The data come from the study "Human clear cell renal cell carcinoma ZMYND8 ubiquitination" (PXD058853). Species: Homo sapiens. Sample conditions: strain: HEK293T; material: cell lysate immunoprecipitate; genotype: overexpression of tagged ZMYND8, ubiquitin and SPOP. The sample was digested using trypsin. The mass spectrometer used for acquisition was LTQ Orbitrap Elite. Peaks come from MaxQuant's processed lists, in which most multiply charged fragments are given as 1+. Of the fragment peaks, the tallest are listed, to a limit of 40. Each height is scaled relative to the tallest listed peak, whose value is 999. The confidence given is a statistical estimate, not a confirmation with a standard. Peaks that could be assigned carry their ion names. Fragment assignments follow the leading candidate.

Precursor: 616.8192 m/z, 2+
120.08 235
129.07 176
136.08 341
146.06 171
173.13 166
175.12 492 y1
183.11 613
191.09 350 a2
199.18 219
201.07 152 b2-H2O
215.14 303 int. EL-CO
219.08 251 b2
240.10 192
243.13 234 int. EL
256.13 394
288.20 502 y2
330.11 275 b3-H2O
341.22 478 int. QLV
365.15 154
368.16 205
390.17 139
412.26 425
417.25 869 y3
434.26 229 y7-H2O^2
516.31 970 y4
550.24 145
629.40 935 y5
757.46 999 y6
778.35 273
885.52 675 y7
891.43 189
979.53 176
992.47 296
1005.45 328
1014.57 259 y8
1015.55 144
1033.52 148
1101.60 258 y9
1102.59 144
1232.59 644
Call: MSEQQLVELR [confident]
PTMs: none
Precursor error: +0.6 ppm
Source protein: Spermatogenesis-associated serine-rich protein 2 (SPATS2, Q86XZ4)
Location: 323-332
Measured neutral mass: 1231.624 Da
Specificity: one end was not made by the enzyme